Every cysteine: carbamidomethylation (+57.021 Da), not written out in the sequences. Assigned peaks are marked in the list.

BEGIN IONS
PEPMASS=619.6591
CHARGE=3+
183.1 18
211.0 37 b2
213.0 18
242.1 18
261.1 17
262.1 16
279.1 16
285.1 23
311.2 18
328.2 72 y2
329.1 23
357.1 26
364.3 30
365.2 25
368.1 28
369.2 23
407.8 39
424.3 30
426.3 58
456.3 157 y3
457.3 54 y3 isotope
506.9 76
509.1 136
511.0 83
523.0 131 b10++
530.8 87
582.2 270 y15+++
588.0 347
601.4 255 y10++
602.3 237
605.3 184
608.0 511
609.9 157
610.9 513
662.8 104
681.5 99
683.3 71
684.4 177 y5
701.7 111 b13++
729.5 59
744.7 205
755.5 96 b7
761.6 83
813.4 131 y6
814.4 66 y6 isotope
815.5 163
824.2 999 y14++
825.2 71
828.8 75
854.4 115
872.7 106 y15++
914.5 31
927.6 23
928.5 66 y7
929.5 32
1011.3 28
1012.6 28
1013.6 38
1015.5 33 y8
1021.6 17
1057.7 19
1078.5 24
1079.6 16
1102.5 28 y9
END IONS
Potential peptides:
* LPPK(+4)SEVSSDEDIQFR(+6), 99%
Modified residues: a SILAC label on K4 and a heavy SILAC label on R16 | Calculated mass: 1855.9561 Da | Precursor mass error: -0.3 ppm | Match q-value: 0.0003 | From protein: Trifunctional enzyme subunit alpha, mitochondrial (HADHA, P40939) | Protein positions: 661-676 | Observed mass: 1855.955 Da | Residues whose order the peaks leave open: P3-E6, D12-I13, F15-R16

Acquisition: The specimen is from Homo sapiens. Sample details: strain: Flp-In T-REx 293; material: cells; time: 3 h induction. Cleavage enzyme: trypsin. The instrument was LTQ Orbitrap Elite. Fragment m/z values are accurate only to about 0.5.